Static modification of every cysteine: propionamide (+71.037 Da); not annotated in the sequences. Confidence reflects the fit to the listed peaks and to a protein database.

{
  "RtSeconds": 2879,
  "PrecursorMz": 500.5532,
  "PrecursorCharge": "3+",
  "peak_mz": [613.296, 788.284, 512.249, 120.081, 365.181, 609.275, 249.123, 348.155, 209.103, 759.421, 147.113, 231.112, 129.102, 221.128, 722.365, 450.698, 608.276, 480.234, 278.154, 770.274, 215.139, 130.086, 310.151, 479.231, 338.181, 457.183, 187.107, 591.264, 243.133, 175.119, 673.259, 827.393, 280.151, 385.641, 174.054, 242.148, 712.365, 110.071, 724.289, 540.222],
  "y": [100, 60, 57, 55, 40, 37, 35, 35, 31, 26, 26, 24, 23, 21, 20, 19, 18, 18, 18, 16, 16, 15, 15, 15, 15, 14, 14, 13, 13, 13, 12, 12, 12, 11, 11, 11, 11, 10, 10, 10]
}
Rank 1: AHTM(ox)TDDVTFW(diox)K 90%
Elemental formula: C65H94N16O23S | Calculated monoisotopic mass: 1498.6398 Da | Error: -1.4 ppm | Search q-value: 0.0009 | Protein match: Clathrin heavy chain 1 (CLTC, P49951) | Location: 101-112 | Species: Bos taurus | Measured neutral mass: 1498.638 Da | Order not fixed by the main ion series: A1-H2, T5-D6
Fragment annotation: 613.296 is y4; 788.284 is b7; 512.249 is y3; 120.081 is Imm-F; 365.181 is y2; 249.123 is internal TF; 348.155 is y2-NH3; 209.103 is b2; 147.113 is y1; 231.112 is internal TF-H2O; 129.102 is y1-H2O; 221.128 is internal TF-CO; 770.274 is b7-H2O; 130.086 is y1-NH3; 310.151 is b3; 457.183 is b4; 673.259 is b6; 827.393 is y6; 385.641 is b7-H2O²⁺; 712.365 is y5; 110.071 is Imm-H; 724.289 is b7-CH4SO; 540.222 is b5-H2O

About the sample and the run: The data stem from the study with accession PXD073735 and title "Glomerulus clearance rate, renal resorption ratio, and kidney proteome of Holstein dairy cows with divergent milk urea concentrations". The sample derives from Bos taurus. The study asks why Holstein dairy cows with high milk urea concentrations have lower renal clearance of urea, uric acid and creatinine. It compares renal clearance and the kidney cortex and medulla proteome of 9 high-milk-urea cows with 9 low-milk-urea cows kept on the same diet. Experimental condition: strain: German Holstein; material: kidney cortex and medulla; medium: total mixed ration, 15% crude protein. Protease: trypsin. Spectra were acquired on Q Exactive HF.